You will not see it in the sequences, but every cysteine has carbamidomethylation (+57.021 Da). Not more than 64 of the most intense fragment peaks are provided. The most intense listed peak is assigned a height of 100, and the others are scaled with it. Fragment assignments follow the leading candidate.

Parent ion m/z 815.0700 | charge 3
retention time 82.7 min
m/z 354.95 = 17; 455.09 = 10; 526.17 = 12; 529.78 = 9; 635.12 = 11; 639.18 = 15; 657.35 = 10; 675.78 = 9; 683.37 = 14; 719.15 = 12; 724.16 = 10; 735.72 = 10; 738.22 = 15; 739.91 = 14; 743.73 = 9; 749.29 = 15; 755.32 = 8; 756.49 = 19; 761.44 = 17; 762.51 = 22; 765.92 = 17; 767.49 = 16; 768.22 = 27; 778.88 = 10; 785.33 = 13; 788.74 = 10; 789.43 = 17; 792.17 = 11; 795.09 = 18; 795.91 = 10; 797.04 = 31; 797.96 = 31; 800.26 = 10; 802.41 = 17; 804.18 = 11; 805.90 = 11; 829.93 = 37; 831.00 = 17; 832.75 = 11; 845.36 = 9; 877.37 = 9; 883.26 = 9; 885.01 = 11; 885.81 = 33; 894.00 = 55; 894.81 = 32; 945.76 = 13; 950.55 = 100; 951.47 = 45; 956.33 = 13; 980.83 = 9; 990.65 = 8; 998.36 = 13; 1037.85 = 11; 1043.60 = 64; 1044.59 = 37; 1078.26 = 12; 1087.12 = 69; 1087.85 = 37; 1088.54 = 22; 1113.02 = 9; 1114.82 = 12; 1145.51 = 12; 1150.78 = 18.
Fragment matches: 526.17 (b6-18), 657.35 (b7), 756.49 (y13^2), 785.33 (b8), 800.26 (b15^2), 829.93 (y14^2), 845.36 (y7), 894.00 (y15^2), 950.55 (y16^2), 1043.60 (y17^2), 1087.12 (y18^2)
Putative peptide: AAGASWIQFDEPLLVMDLDSHK
Reliability: 90%
Modifications: none
Molecular formula: C110H167N27O34S
Precursor error: -0.3 ppm
Cleavages seen: 7 of 21
Measured neutral mass: 2442.188 Da
Residues the ladder does not order: A1-A4, D10-V15, M16-K22

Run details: Protease: trypsin. Fragmentation | CID. Fragment tolerance: 0.5 m/z.